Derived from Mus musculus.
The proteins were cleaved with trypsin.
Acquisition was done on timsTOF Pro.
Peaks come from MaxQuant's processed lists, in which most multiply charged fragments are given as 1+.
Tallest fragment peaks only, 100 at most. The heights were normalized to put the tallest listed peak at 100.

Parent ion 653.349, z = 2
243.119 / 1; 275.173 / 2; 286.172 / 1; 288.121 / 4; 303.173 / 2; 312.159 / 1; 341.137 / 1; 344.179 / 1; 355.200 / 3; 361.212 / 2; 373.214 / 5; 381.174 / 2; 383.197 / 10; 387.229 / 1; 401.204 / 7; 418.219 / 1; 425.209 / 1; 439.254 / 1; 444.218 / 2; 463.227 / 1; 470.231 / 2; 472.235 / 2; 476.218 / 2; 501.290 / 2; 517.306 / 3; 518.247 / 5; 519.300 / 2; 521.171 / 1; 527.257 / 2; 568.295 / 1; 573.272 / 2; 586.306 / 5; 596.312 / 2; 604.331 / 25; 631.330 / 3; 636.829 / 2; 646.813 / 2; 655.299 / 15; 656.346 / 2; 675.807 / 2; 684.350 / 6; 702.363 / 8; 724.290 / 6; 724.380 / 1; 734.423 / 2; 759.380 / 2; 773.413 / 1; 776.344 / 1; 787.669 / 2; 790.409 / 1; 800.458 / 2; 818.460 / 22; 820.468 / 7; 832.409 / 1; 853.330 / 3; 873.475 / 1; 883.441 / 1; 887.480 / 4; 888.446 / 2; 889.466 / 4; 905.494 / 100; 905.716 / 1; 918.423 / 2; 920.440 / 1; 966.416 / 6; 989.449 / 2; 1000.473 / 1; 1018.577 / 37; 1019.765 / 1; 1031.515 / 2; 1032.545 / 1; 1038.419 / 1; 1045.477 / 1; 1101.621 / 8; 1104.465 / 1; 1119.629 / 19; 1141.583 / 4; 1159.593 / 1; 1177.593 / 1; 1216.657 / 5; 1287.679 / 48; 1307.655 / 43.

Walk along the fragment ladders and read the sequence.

The precursor, m/z 653.349 with charge state 2+, has neutral mass 1304.683 Da.

y series read C-terminus first; origin at water plus a proton (19.018):
y2 275.173: +256.155 = a gap consistent with K + Q
y4 517.306: +242.133 = a gap consistent with E + L/I, or K + N
y5 604.331: +87.025 = S
y? 818.460: +214.129 = a gap consistent with L/I + T
y? 905.494: +87.034 = S
y? 1018.577: +113.083 = L/I
y? 1119.629: +101.052 = T
The gap from the last y ion to the whole peptide (MH+) is 186.06, which corresponds to a gap consistent with W, or A + D, or E + G

The b-ion series, read from the N-terminus, with a start of 1.007 (one proton):
b? 288.121: +287.114 = a gap consistent with T + W
b? 401.204: +113.083 = L/I
b? 702.363: +301.159 = residues left unassigned
b? 918.423: +216.060 = a gap consistent with D + T, or E + S
b? 1031.515: +113.092 = L/I
b? 1159.593: +128.078 = Q
From the last b ion to the whole peptide (MH+, less water): 128.09 = K

Across the two ladders, b 918.423 to the complement of y 517.306: 129.03 = E

That gives [186.06 Da]TLS[214.129 Da]SELQK; these steps do not settle the rest. L = Leu or Ile.

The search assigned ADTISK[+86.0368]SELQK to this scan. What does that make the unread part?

AD accounts for the 186.06 gap (calc. 186.064).
K[+86.0368] accounts for the 214.129 gap (calc. 214.132).
The whole peptide comes to 1304.682 Da, against 1304.683 measured.

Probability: 0.90
Fragment matches:
y2	275.173
b3	288.121
b4-H2O	383.197
b4	401.204
b5-H2O	470.231
y4	517.306
internal SK[+86.0368]SE	518.247
y5	604.331
b6-H2O	684.350
b6	702.363
y6-H2O	800.458
y6	818.460
y7-H2O	887.480
y7	905.494
b8	918.423
y8	1018.577
b9	1031.515
y9-H2O	1101.621
y9	1119.629
b10-H2O	1141.583
b10	1159.593
y10-H2O	1216.657